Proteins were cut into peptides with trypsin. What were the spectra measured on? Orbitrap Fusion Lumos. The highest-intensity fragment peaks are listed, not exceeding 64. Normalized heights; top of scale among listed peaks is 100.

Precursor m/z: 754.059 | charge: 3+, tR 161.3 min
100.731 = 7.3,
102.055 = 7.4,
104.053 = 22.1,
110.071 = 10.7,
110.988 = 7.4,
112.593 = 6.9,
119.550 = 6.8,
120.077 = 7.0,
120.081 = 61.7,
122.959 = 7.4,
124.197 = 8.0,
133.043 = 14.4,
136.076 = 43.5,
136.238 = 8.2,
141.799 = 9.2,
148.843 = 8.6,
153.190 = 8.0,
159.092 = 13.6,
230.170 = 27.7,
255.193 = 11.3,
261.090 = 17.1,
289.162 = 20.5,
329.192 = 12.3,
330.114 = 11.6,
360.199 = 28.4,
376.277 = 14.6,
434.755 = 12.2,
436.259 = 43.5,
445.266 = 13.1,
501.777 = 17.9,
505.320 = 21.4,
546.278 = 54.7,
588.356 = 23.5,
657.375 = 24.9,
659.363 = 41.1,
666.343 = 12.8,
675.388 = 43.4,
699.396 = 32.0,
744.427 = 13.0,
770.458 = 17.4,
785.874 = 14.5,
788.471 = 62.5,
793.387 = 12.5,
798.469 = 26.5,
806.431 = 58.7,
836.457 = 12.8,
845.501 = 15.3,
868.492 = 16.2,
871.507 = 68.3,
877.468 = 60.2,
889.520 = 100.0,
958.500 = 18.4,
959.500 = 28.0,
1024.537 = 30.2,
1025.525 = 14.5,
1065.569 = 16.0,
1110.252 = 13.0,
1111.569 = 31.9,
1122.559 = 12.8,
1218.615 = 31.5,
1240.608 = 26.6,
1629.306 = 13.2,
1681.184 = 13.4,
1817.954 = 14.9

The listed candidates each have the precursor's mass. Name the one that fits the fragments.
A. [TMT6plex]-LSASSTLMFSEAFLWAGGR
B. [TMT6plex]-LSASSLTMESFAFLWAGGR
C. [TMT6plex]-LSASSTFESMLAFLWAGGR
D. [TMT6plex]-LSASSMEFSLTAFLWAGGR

B, [TMT6plex]-LSASSLTMESFAFLWAGGR.

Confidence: 0.99
What each peak is: y3 289.162 | y4 360.199 | y5 546.278 | y6 659.363 | y7 806.431 | y8 877.468 | y9 1024.537 | y10 1111.569 | y11 1240.608 | b4 588.356 | b5 675.388 | b6 788.471 | b7 889.520 | b5-H2O 657.375 | b6-H2O 770.458 | b7-H2O 871.507 | b10-H2O 1218.615 | int(ME) 261.090 | imm E 102.055 | imm M 104.053 | imm F 120.081 | imm W 159.092 | tag ion 230.170